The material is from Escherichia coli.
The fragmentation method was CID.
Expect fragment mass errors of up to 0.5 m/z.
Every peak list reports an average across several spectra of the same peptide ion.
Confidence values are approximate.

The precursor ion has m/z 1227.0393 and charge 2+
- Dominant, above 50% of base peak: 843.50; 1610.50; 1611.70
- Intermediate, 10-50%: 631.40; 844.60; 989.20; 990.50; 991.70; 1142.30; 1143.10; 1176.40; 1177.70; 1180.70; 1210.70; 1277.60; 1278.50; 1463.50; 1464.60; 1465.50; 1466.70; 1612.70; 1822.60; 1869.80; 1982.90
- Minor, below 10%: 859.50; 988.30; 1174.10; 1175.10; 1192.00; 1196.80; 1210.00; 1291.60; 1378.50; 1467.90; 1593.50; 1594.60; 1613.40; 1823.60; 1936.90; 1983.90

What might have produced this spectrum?
AVHYLC(+57.02)DESSDWFPDLDDIR (confidence 99%)

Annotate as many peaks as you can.
631.40  y5
843.50  y7
844.60  y7 isotope
859.50  b7
988.30  b8
990.50  y8
1142.30  y18++
1176.40  y9
1192.00  y19++
1277.60  b11
1278.50  b11 isotope
1291.60  y10
1378.50  y11
1463.50  b12
1464.60  b12 isotope
1465.50  y12
1466.70  y12 isotope
1593.50  b13-NH3
1594.60  y13
1610.50  b13
1611.70  b13 isotope
1822.60  b15
1823.60  b15 isotope
1869.80  y15
1982.90  y16
1983.90  y16 isotope

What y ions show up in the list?
y5, y7, y8, y9, y10, y11, y12, y13, y15, y16, y18 and y19.